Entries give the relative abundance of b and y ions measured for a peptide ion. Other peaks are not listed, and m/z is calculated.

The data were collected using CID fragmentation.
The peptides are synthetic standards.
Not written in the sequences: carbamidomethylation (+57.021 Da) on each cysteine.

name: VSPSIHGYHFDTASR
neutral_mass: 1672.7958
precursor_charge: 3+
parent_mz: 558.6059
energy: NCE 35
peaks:
175.119 | 1 = y1
187.108 | 3 = b2
262.151 | 1 = y2
275.135 | 1 = y5^2
284.160 | 1 = b3
311.171 | 1 = b6^2
333.188 | 1 = y3
339.682 | 1 = b7^2
348.669 | 1 = y6^2
371.193 | 1 = b4
417.199 | 2 = y7^2
421.214 | 1 = b8^2
434.236 | 2 = y4
484.277 | 1 = b5
489.743 | 3 = b9^2
527.241 | 7 = y9^2
549.263 | 16 = y5
563.277 | 1 = b10^2
595.771 | 9 = y10^2
620.791 | 1 = b11^2
621.336 | 2 = b6
652.313 | 4 = y11^2
671.315 | 1 = b12^2
678.357 | 1 = b7
696.331 | 8 = y6
706.833 | 1 = b13^2
744.355 | 100 = y13^2
787.871 | 8 = y14^2
833.390 | 1 = y7
841.420 | 2 = b8
978.479 | 1 = b9
996.453 | 1 = y8
1053.475 | 1 = y9
1190.534 | 1 = y10
END

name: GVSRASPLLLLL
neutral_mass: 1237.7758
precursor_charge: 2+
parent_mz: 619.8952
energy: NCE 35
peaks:
244.129 | 1 = b3
245.186 | 6 = y2
358.270 | 3 = y3
400.230 | 1 = b4
441.264 | 2 = b9^2
471.267 | 1 = b5
471.354 | 1 = y4
497.806 | 49 = b10^2
541.850 | 1 = y10^2
554.348 | 100 = b11^2
558.299 | 3 = b6
584.438 | 1 = y5
591.384 | 1 = y11^2
655.352 | 1 = b7
681.491 | 2 = y6
768.436 | 2 = b8
768.523 | 2 = y7
839.560 | 1 = y8
881.520 | 8 = b9
994.604 | 20 = b10
995.661 | 7 = y9
1082.693 | 1 = y10
1107.688 | 1 = b11
END

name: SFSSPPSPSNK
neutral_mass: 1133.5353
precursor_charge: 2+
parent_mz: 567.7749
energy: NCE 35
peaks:
235.108 | 26 = b2
261.156 | 1 = y2
315.166 | 1 = y6^2
322.140 | 8 = b3
348.188 | 1 = y3
363.693 | 20 = y7^2
407.209 | 2 = y8^2
409.172 | 11 = b4
445.241 | 20 = y4
450.725 | 9 = y9^2
506.225 | 3 = b5
524.259 | 1 = y10^2
532.273 | 2 = y5
603.277 | 1 = b6
629.325 | 9 = y6
690.309 | 15 = b7
726.378 | 100 = y7
787.362 | 1 = b8
813.410 | 18 = y8
874.394 | 1 = b9
900.442 | 48 = y9
988.437 | 2 = b10
1047.510 | 1 = y10
END

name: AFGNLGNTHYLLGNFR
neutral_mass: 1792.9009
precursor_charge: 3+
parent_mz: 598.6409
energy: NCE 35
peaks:
175.119 | 1 = y1
218.619 | 1 = y3^2
219.113 | 4 = b2
247.130 | 1 = y4^2
276.134 | 1 = b3
303.672 | 1 = y5^2
322.187 | 1 = y2
360.214 | 1 = y6^2
390.177 | 1 = b4
436.230 | 1 = y3
441.745 | 1 = y7^2
456.720 | 1 = b9^2
493.252 | 5 = y4
503.261 | 4 = b5
510.275 | 1 = y8^2
538.251 | 1 = b10^2
560.799 | 2 = y9^2
606.336 | 5 = y5
617.820 | 3 = y10^2
646.331 | 43 = y11^2
651.336 | 2 = b12^2
674.326 | 1 = b7
679.846 | 1 = b13^2
702.873 | 12 = y12^2
719.420 | 1 = y6
759.894 | 7 = y13^2
788.405 | 100 = y14^2
810.402 | 1 = b15^2
861.939 | 2 = y15^2
882.483 | 1 = y7
912.432 | 1 = b9
1019.542 | 1 = y8
1075.496 | 1 = b10
1120.590 | 1 = y9
1188.580 | 1 = b11
1234.633 | 1 = y10
END

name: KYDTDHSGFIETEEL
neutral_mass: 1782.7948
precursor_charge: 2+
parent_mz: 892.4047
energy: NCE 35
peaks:
261.145 | 1 = y2
292.166 | 2 = b2
390.187 | 1 = y3
407.193 | 5 = b3
424.183 | 1 = b7^2
491.235 | 4 = y4
508.240 | 1 = b4
526.228 | 1 = b9^2
581.275 | 1 = y10^2
582.770 | 2 = b10^2
620.277 | 4 = y5
623.267 | 8 = b5
638.788 | 1 = y11^2
647.291 | 7 = b11^2
689.312 | 8 = y12^2
697.815 | 5 = b12^2
733.361 | 5 = y6
760.326 | 12 = b6
762.336 | 47 = b13^2
826.857 | 100 = b14^2
828.357 | 20 = y14^2
847.358 | 8 = b7
880.430 | 1 = y7
904.380 | 2 = b8
937.451 | 2 = y8
1024.483 | 4 = y9
1051.448 | 14 = b9
1161.542 | 8 = y10
1164.532 | 26 = b10
1276.569 | 4 = y11
1293.575 | 21 = b11
1377.617 | 7 = y12
1394.622 | 6 = b12
1492.644 | 3 = y13
1523.665 | 4 = b13
1652.708 | 1 = b14
1655.707 | 2 = y14
END

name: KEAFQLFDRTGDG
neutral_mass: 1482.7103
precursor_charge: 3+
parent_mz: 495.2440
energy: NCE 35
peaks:
165.095 | 1 = b3^2
191.066 | 3 = y2
248.088 | 2 = y3
253.122 | 1 = y5^2
258.145 | 2 = b2
302.658 | 28 = b5^2
310.635 | 2 = y6^2
329.182 | 4 = b3
349.135 | 10 = y4
359.200 | 44 = b6^2
384.170 | 78 = y7^2
432.734 | 49 = b7^2
440.712 | 19 = y8^2
476.250 | 15 = b4
490.248 | 1 = b8^2
505.237 | 11 = y5
568.298 | 23 = b9^2
578.275 | 3 = y10^2
604.309 | 67 = b5
613.794 | 1 = y11^2
618.822 | 14 = b10^2
620.263 | 100 = y6
647.333 | 28 = b11^2
704.846 | 63 = b12^2
717.393 | 62 = b6
767.332 | 87 = y7
864.461 | 1 = b7
880.416 | 19 = y8
979.488 | 1 = b8
1008.474 | 1 = y9
1155.543 | 1 = y10
END

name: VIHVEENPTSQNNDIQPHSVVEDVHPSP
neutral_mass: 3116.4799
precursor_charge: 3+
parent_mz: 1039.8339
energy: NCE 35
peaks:
300.155 | 5 = y3
350.219 | 14 = b3
354.190 | 1 = b6^2
411.211 | 1 = b7^2
437.214 | 6 = y4
440.214 | 1 = y8^2
449.287 | 16 = b4
510.261 | 1 = b9^2
533.264 | 1 = y10^2
536.283 | 33 = y5
578.330 | 16 = b5
601.794 | 3 = y11^2
650.320 | 27 = y12^2
651.310 | 10 = y6
674.828 | 1 = b12^2
707.372 | 26 = b6
714.349 | 12 = y13^2
770.891 | 28 = y14^2
780.352 | 6 = y7
789.363 | 4 = b14^2
821.415 | 58 = b7
828.405 | 8 = y15^2
879.421 | 20 = y8
885.426 | 11 = y16^2
918.468 | 9 = b8
942.448 | 17 = y17^2
958.461 | 3 = b17^2
978.489 | 19 = y9
1006.477 | 11 = y18^2
1019.516 | 15 = b9
1049.993 | 2 = y19^2
1065.521 | 16 = y10
1100.517 | 7 = y20^2
1106.548 | 3 = b10
1120.041 | 3 = b20^2
1149.043 | 100 = y21^2
1169.575 | 19 = b21^2
1202.580 | 13 = y11
1234.606 | 43 = b11
1270.586 | 28 = y23^2
1299.633 | 61 = y12
1341.144 | 29 = b24^2
1348.649 | 6 = b12
1384.642 | 62 = y25^2
1427.691 | 5 = y13
1462.692 | 4 = b13
1540.775 | 5 = y14
1577.719 | 25 = b14
1690.803 | 12 = b15
1818.862 | 24 = b16
1883.888 | 3 = y17
END

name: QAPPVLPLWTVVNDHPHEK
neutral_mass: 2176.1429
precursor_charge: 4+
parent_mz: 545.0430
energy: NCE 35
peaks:
170.761 | 1 = y4^3
200.103 | 1 = b2
207.111 | 1 = y3^2
216.447 | 1 = y5^3
276.155 | 1 = y2
297.156 | 1 = b3
324.167 | 1 = y5^2
392.532 | 1 = y10^3
413.214 | 1 = y3
438.702 | 1 = y7^2
454.558 | 4 = y11^3
488.236 | 8 = y8^2
492.253 | 1 = y12^3
493.277 | 16 = b5
510.267 | 2 = y4
524.604 | 100 = y13^3
537.770 | 5 = y9^2
562.298 | 10 = y14^3
588.294 | 16 = y10^2
595.321 | 1 = y15^3
606.361 | 25 = b6
627.672 | 4 = y16^3
634.672 | 1 = b17^3
660.023 | 11 = y17^3
677.686 | 1 = b18^3
681.333 | 24 = y11^2
703.414 | 1 = b7
737.875 | 6 = y12^2
762.353 | 1 = y6
786.402 | 59 = y13^2
816.498 | 3 = b8
834.449 | 1 = b15^2
842.944 | 2 = y14^2
876.396 | 1 = y7
882.975 | 1 = b16^2
892.478 | 1 = y15^2
941.005 | 1 = y16^2
951.505 | 1 = b17^2
975.464 | 1 = y8
989.531 | 1 = y17^2
1002.577 | 1 = b9
END

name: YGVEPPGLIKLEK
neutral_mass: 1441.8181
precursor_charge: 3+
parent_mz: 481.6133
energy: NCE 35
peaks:
147.113 | 1 = y1
195.123 | 1 = y3^2
221.092 | 28 = b2
259.171 | 1 = y4^2
276.155 | 2 = y2
315.713 | 1 = y5^2
320.160 | 16 = b3
372.255 | 1 = y6^2
389.239 | 1 = y3
449.203 | 27 = b4
449.292 | 27 = y8^2
497.818 | 100 = y9^2
517.334 | 1 = y4
546.256 | 1 = b5
562.340 | 71 = y10^2
584.342 | 1 = b11^2
611.874 | 91 = y11^2
630.419 | 2 = y5
640.385 | 95 = y12^2
648.864 | 2 = b12^2
700.330 | 2 = b7
743.503 | 1 = y6
800.524 | 1 = y7
813.414 | 1 = b8
897.577 | 1 = y8
926.498 | 1 = b9
994.630 | 2 = y9
END

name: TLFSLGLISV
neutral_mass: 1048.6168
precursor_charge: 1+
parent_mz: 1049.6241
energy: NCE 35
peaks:
362.207 | 1 = b3
431.286 | 1 = y4
449.239 | 2 = b4
488.308 | 1 = y5
562.324 | 3 = b5
601.392 | 14 = y6
619.345 | 2 = b6
688.424 | 10 = y7
732.429 | 39 = b7
835.492 | 6 = y8
845.513 | 100 = b8
932.545 | 72 = b9
948.576 | 1 = y9
END

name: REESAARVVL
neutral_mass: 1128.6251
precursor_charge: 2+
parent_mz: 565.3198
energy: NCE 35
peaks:
231.170 | 6 = y2
286.151 | 12 = b2
287.135 | 2 = b5^2
322.654 | 4 = b6^2
330.239 | 1 = y3
400.704 | 100 = b7^2
415.194 | 38 = b3
450.238 | 35 = b8^2
487.269 | 3 = y9^2
499.773 | 70 = b9^2
502.226 | 5 = b4
557.377 | 60 = y5
573.263 | 19 = b5
628.414 | 8 = y6
644.300 | 16 = b6
715.446 | 58 = y7
800.401 | 1 = b7
844.489 | 28 = y8
899.469 | 1 = b8
973.531 | 31 = y9
998.538 | 1 = b9
END

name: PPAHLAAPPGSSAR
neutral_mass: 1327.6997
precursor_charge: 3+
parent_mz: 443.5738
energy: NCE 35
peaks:
167.098 | 1 = y3^2
175.119 | 1 = y1
195.113 | 1 = b2
202.108 | 1 = b4^2
239.124 | 1 = y5^2
246.156 | 1 = y2
258.650 | 3 = b5^2
266.150 | 1 = b3
287.651 | 4 = y6^2
294.169 | 11 = b6^2
329.687 | 21 = b7^2
333.188 | 1 = y3
336.177 | 100 = y7^2
371.696 | 9 = y8^2
378.214 | 27 = b8^2
403.209 | 2 = b4
407.214 | 1 = y9^2
420.220 | 2 = y4
426.740 | 2 = b9^2
455.251 | 1 = b10^2
463.756 | 1 = y10^2
477.242 | 4 = y5
498.767 | 1 = b11^2
516.293 | 1 = b5
532.286 | 1 = y11^2
542.283 | 1 = b12^2
567.804 | 1 = y12^2
574.294 | 28 = y6
587.330 | 6 = b6
616.331 | 4 = y13^2
658.367 | 44 = b7
671.347 | 10 = y7
742.384 | 2 = y8
755.420 | 1 = b8
813.421 | 1 = y9
909.494 | 1 = b10
END

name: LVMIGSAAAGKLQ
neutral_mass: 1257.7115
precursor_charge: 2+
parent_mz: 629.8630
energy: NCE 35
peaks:
213.160 | 8 = b2
260.160 | 21 = y2
294.179 | 1 = y6^2
344.200 | 18 = b3
373.214 | 1 = y8^2
388.255 | 20 = y3
445.277 | 100 = y4
457.284 | 18 = b4
458.267 | 6 = y10^2
500.286 | 7 = b11^2
514.306 | 17 = b5
516.314 | 63 = y5
523.787 | 46 = y11^2
556.828 | 13 = b12^2
573.321 | 4 = y12^2
587.351 | 76 = y6
601.338 | 13 = b6
658.388 | 18 = y7
672.375 | 33 = b7
743.412 | 41 = b8
745.420 | 24 = y8
802.442 | 68 = y9
814.449 | 58 = b9
871.471 | 22 = b10
915.526 | 24 = y10
999.566 | 50 = b11
1046.566 | 17 = y11
1112.650 | 85 = b12
1145.635 | 1 = y12
END

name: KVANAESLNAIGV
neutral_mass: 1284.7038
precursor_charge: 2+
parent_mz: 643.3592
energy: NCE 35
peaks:
175.108 | 1 = y2
228.171 | 1 = b2
288.192 | 7 = y3
299.208 | 6 = b3
359.229 | 3 = y4
413.251 | 2 = b4
464.248 | 2 = b9^2
473.272 | 5 = y5
484.288 | 8 = b5
499.767 | 65 = b10^2
556.309 | 100 = b11^2
584.820 | 21 = b12^2
586.356 | 4 = y6
613.330 | 12 = b6
673.388 | 6 = y7
700.362 | 3 = b7
802.430 | 4 = y8
813.446 | 14 = b8
873.468 | 2 = y9
927.489 | 9 = b9
987.511 | 3 = y10
998.527 | 53 = b10
1058.548 | 2 = y11
1111.611 | 20 = b11
1157.616 | 1 = y12
1168.632 | 2 = b12
END